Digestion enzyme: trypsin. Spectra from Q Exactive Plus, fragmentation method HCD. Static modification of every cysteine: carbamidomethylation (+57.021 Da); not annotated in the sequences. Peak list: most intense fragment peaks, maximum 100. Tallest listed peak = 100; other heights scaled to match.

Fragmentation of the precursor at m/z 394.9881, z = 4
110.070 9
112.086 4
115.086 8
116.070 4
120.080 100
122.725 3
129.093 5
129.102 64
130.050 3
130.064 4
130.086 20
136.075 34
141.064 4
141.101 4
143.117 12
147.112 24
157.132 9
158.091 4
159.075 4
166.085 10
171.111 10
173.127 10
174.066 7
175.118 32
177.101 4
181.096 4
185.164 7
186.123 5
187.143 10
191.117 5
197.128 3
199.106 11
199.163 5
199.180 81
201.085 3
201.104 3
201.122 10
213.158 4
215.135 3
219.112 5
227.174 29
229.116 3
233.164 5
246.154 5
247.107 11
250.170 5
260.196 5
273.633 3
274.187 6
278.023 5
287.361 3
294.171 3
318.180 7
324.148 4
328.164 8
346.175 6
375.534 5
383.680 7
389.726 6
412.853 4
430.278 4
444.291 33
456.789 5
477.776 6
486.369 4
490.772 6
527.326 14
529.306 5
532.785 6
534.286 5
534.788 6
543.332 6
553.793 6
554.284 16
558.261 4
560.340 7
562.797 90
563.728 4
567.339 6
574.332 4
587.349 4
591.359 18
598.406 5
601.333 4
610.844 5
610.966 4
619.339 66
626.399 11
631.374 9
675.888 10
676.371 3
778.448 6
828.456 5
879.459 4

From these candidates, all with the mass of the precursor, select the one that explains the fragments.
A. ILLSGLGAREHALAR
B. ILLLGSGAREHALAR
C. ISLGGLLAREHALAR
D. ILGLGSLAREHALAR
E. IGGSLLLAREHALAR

B, peptide ILLLGSGAREHALAR.

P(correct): 99%
Marked peaks: {"175.118": "y1", "246.154": "y2", "430.278": "y4", "567.339": "y5", "490.772": "y9^2", "534.286": "y10^2", "562.797": "y11^2", "375.534": "y11^3", "619.339": "y12^2", "675.888": "y13^2", "227.174": "b2", "574.332": "b11^2", "158.091": "y1-NH3", "553.793": "y11-H2O^2", "554.284": "y11-NH3^2", "601.333": "b12-NH3^2", "199.180": "a2", "110.070": "imm. H", "112.086": "imm. R-NH3", "534.788": "y10^2 M+1"}